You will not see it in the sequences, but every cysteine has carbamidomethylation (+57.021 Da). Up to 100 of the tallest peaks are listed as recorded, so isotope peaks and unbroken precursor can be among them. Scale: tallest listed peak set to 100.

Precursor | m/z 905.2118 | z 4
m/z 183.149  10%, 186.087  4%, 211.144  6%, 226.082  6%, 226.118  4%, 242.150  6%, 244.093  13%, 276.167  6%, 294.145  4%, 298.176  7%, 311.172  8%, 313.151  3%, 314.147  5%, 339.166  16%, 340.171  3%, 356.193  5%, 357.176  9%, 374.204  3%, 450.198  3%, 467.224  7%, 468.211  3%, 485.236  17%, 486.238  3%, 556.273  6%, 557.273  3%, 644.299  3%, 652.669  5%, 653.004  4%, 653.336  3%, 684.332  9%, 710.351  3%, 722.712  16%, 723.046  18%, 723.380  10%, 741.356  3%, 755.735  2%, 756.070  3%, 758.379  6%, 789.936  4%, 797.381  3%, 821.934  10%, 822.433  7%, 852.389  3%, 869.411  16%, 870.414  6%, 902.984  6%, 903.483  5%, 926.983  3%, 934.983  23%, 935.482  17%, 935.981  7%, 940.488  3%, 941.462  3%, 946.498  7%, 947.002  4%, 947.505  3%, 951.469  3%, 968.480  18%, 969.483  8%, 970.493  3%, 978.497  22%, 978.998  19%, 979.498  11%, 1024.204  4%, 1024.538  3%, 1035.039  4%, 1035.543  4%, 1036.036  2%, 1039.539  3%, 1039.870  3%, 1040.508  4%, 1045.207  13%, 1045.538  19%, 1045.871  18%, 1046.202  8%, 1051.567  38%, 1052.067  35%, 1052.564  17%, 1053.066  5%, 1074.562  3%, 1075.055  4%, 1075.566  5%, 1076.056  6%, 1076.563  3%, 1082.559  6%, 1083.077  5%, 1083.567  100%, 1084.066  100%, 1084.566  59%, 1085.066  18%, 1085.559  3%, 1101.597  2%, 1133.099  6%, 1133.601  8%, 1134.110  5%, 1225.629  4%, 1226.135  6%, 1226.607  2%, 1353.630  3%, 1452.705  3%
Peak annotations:
- int(PI-28), 183.149
- int(QG), 186.087
- int(PI), 211.144
- b2-18, 226.082
- int(QP), 226.118
- int(LQ), 242.150
- b2, 244.093
- y2, 276.167
- int(PIS), 298.176
- int(PQS), 313.151
- int(QGQ), 314.147
- b3-18, 339.166
- b3-18 M+1, 340.171
- int(NLQ), 356.193
- b3, 357.176
- b4-18, 467.224
- b4-17, 468.211
- b4, 485.236
- b4 M+1, 486.238
- int(PQSSGV), 556.273
- int(PQSSGV) M+1, 557.273
- y16^3+, 652.669
- y16^3+ M+1, 653.004
- y16^3+ M+2, 653.336
- b6, 710.351
- y18^3+, 722.712
- y18^3+ M+1, 723.046
- y18^3+ M+2, 723.380
- y19^3+, 755.735
- y19^3+ M+1, 756.070
- y13-64^2+, 789.936
- b7, 797.381
- y13^2+, 821.934
- y13^2+ M+1, 822.433
- y15-64^2+, 902.984
- y15-64^2+ M+1, 903.483
- y15^2+, 934.983
- y15^2+ M+1, 935.482
- y15^2+ M+2, 935.981
- y16-64^2+, 946.498
- y16-64^2+ M+1, 947.002
- y16-64^2+ M+2, 947.505
- y16^2+, 978.497
- y16^2+ M+1, 978.998
- y16^2+ M+2, 979.498
- y17^2+, 1035.039
- y17^2+ M+1, 1035.543
- y17^2+ M+2, 1036.036
- b10, 1040.508
- y28^3+, 1045.207
- y28^3+ M+1, 1045.538
- y28^3+ M+2, 1045.871
- y28^3+ M+3, 1046.202
- y18-64^2+, 1051.567
- y18-64^2+ M+1, 1052.067
- y18-64^2+ M+2, 1052.564
- y18-64^2+ M+3, 1053.066
- y18-18^2+, 1074.562
- y18-18^2+ M+1, 1075.055
- y18-18^2+ M+2, 1075.566
- y18^2+, 1083.567
- y18^2+ M+1, 1084.066
- y9-64, 1084.566
- y19^2+, 1133.099
- y19^2+ M+1, 1133.601
- y19^2+ M+2, 1134.110
- y21^2+, 1225.629
- y21^2+ M+1, 1226.135
- b13, 1353.630
- b14, 1452.705
Possible sequences: {"ENLQPQSSGVQGQVPISPEPLQRPEM(ox)LKEETR": 0.99}
Chemical formula: C153H253N45O54S
Theoretical neutral mass: 3616.8155 Da
Order not shown by the fragments: E1-N2, P5-Q6, S8-V10, G12-Q13, P18-E19, P20-E30, T31-R32

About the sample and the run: The biological material was derived from Homo sapiens. enzyme=trypsin. Fragmentation mode: HCD.